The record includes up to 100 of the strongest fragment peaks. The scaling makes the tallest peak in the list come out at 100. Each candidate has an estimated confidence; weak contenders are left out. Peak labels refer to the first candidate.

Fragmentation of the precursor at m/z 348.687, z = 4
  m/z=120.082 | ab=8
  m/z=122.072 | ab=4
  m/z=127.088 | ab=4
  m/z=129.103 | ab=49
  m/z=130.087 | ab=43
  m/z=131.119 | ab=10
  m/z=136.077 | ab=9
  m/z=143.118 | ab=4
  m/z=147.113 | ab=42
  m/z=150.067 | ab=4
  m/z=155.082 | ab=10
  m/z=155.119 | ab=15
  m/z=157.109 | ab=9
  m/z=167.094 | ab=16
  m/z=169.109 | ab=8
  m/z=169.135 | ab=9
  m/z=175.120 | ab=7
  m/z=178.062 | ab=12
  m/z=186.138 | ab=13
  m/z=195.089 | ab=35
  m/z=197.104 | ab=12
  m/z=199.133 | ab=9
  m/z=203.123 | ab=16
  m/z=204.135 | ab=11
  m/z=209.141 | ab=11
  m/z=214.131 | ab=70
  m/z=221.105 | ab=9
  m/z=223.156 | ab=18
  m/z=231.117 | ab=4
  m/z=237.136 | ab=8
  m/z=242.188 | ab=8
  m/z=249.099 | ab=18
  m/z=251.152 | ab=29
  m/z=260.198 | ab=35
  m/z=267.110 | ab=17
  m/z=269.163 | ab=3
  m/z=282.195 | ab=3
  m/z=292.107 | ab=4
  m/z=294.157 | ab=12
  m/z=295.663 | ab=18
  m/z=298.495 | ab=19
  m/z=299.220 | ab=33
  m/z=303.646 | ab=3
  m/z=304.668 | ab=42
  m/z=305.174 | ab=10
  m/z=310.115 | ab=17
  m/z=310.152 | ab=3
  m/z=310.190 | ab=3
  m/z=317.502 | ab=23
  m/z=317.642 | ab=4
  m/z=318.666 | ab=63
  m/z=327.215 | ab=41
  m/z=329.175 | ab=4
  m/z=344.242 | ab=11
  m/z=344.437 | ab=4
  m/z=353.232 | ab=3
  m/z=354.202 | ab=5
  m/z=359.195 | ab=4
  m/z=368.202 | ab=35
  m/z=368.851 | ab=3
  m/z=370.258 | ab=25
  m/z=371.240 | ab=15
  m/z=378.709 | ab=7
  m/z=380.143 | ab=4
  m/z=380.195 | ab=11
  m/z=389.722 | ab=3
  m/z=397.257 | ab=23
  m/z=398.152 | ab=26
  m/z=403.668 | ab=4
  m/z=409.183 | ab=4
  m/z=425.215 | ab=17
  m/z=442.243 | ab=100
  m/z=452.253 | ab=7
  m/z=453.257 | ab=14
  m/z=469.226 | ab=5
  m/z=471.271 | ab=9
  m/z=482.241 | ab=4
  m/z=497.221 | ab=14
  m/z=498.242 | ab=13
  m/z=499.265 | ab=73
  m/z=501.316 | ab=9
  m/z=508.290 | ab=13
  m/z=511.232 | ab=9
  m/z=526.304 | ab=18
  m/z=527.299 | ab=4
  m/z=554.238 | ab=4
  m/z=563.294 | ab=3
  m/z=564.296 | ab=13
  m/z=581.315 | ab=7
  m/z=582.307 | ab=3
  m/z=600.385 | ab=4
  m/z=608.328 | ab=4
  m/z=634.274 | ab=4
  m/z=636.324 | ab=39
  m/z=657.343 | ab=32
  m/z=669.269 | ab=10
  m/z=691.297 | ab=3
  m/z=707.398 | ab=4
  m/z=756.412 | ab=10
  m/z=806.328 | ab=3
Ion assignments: 147.11 [y1] | 260.20 [y2] | 397.26 [y3] | 199.13 [y3(2+)] | 526.30 [y4] | 657.34 [y5] | 329.18 [y5(2+)] | 756.41 [y6] | 378.71 [y6(2+)] | 298.50 [y7(3+)] | 317.50 [y8(3+)] | 214.13 [b2] | 327.22 [b3] | 442.24 [b4] | 499.27 [b5] | 636.32 [b6] | 318.67 [b6(2+)] | 368.20 [b7(2+)] | 498.24 [b9(2+)] | 129.10 [y1-18] | 130.09 [y1-17] | 242.19 [y2-18] | 508.29 [y4-18] | 197.10 [b2-17] | 310.19 [b3-17] | 425.22 [b4-17] | 482.24 [b5-17] | 310.15 [b6-17(2+)] | 359.20 [b7-18(2+)] | 186.14 [a2] | 299.22 [a3] | 471.27 [a5] | 608.33 [a6] | 167.09 [int GH-28] | 195.09 [int GH] | 203.12 [int VM-28] | 209.14 [int HV-28] | 223.16 [int HL-28] | 231.12 [int VM] | 237.14 [int HV] | 249.10 [int EH-18] | 251.15 [int HL] | 267.11 [int EH] | 294.16 [int GHV] | 310.12 [int DGH] | 380.14 [int MEH-18] | 380.20 [int EHL] | 398.15 [int MEH] | 409.18 [int DGHV] | 497.22 [int HVME] | 511.23 [int MEHL]
Rank 1: RGLDGHVMEHLK
Probability correct: 99%
Modifications: none; Elemental formula: C59H98N20O17S; Order not fixed by the main ion series: R1-G2

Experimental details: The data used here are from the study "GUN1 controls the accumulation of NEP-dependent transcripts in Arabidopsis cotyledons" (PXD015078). Biological source: Arabidopsis thaliana. Recorded for this sample: strain: Col-0; genotype: wild type; material: seedlings (cotyledons); treatment: lincomycin; time: 6 days after sowing; extract: soluble protein fraction. The sample was digested using trypsin. Mass spectrometer: Q Exactive.